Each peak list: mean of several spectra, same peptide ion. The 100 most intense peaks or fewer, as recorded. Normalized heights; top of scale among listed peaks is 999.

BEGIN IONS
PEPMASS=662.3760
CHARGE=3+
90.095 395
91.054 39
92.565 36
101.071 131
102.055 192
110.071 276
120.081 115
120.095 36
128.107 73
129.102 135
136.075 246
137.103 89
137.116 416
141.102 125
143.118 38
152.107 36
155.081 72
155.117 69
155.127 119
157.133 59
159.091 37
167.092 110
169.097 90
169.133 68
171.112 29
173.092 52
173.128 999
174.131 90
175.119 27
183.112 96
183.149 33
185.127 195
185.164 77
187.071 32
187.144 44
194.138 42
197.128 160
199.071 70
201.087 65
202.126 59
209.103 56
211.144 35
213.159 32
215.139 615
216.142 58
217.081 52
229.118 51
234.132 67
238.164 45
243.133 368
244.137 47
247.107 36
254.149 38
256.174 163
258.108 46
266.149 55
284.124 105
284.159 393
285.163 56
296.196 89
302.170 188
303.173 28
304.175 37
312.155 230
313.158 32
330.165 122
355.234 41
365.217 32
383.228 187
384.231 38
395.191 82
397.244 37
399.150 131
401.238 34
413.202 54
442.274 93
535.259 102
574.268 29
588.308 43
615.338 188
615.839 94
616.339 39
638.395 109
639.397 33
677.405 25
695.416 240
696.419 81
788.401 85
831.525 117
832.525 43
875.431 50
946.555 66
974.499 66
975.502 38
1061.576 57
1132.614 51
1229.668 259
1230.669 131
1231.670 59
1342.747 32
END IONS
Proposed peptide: LESITVLPADDK[Label:13C(6)15N(2)]GPVSVTK[Label:13C(6)15N(2)] (confidence 99%)
Modifications: a heavy SILAC label on K12 and a heavy SILAC label on K19
Molecular formula: C75[13C]12H149N17[15N]4O30
Bond coverage: 13 of 18
Protein: Valine--tRNA ligase (valS, P07118)
Location: 850-868
Ion assignments: y1 = 155.127, y2 = 256.174, y4 = 442.274, y6 = 638.395, y7 = 695.416, y8 = 831.525, y9 = 946.555, y10 = 1061.576, y11 = 1132.614, y12 = 1229.668, y12^2 = 615.338, y13 = 1342.747, b2 = 243.133, b3 = 330.165, y1-H2O = 137.116, y2-H2O = 238.164, y7-H2O = 677.405, b3-H2O = 312.155, a2 = 215.139, a3 = 302.170, internal GPV = 254.149, internal PVS-H2O = 266.149, internal PAD = 284.124, internal PVS = 284.159, internal PVSV = 383.228, internal PADD = 399.150, internal SITV = 401.238, internal PADDK[Label:13C(6)15N(2)] = 535.259, immonium E = 102.055, a2 M+1 = 216.142, b2 M+1 = 244.137, internal PVS M+1 = 285.163, a3 M+1 = 303.173, b3-H2O M+1 = 313.158, internal PVSV M+1 = 384.231, y12^2 M+1 = 615.839, y12^2 M+2 = 616.339, y6 M+1 = 639.397, y7 M+1 = 696.419, y8 M+1 = 832.525, y12 M+1 = 1230.669, y12 M+2 = 1231.670

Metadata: The material is from Escherichia coli. Fragmented using HCD.